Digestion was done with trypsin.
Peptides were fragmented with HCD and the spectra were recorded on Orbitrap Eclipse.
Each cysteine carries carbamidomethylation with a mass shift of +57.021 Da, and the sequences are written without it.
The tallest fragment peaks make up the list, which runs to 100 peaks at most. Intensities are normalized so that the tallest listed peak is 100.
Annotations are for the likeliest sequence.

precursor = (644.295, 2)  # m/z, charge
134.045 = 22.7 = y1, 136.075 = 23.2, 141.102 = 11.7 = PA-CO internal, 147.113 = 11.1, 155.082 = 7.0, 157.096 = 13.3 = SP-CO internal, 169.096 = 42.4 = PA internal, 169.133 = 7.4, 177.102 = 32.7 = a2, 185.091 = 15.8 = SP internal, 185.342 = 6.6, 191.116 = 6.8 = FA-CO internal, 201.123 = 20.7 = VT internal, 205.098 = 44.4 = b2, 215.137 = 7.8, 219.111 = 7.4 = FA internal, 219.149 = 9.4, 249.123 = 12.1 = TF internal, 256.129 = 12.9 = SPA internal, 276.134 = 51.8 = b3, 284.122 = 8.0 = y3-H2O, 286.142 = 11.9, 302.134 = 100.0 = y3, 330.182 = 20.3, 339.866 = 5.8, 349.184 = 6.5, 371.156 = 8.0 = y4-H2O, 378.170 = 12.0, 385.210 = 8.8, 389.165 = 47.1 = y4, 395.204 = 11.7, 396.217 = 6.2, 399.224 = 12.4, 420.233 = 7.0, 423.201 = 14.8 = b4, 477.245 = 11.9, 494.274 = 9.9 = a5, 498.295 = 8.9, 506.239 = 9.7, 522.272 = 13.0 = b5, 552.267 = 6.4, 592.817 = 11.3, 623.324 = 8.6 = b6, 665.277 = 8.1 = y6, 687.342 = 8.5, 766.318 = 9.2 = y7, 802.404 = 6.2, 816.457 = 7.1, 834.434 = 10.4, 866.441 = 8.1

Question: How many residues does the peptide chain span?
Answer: 12 residues long.

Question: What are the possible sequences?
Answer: GFAFVTFESPAD
Conf.: near certain

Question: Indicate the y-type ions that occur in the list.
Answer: y1, y3, y4, y6 and y7.

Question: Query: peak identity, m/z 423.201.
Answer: m/z 423.201 represents b4, namely the first 4 residues (GFAF), charge 1+.

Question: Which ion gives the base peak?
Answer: Peak m/z 302.134 -> y3: the last 3 residues (PAD), charge 1+.

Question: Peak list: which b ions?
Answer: b2, b3, b4, b5 and b6.